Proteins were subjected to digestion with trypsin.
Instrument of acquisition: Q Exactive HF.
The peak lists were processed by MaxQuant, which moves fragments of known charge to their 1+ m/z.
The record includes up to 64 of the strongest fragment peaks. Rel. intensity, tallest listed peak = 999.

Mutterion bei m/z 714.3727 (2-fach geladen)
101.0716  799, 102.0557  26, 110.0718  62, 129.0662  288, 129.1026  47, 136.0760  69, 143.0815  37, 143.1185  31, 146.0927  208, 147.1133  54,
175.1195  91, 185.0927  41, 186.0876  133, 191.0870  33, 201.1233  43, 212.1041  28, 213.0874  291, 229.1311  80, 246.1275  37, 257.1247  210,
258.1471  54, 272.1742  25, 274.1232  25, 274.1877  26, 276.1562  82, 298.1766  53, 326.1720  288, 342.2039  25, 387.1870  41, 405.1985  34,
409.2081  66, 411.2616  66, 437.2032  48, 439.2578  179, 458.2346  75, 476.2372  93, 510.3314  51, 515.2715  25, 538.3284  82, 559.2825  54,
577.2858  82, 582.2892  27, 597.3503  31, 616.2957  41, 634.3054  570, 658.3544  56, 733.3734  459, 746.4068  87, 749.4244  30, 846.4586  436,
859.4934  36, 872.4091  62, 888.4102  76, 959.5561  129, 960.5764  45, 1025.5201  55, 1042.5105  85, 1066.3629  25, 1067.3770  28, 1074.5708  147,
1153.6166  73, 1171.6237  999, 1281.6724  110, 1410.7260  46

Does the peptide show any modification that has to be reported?
No, none.

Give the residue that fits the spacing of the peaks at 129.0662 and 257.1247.
Observed difference: 128.0585. Matching residue: glutamine (Q). Residue mass: 128.0586.

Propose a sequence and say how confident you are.
#1 AGQPDILVGTAEEK (99%)

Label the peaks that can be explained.
101.07 a2; 102.06 imm. E; 129.07 b2; 129.10 y1-H2O; 147.11 y1; 185.09 internal-PD-CO; 186.09 internal-GQ; 213.09 internal-PD; 229.13 a3; 257.12 b3; 258.15 y2-H2O; 276.16 y2; 326.17 internal-PDI; 342.20 internal-DIL; 387.19 y3-H2O; 405.20 y3; 439.26 internal-PDIL; 476.24 y4; 538.33 internal-PDILV; 577.29 y5; 582.29 b6; 616.30 y6-H2O; 634.31 y6; 733.37 y7; 846.46 y8; 1074.57 y10; 1153.62 y11-H2O; 1171.62 y11; 1281.67 y12-H2O

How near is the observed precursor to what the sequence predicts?
Since the calculated m/z is 714.3725, the error works out to +0.3 ppm.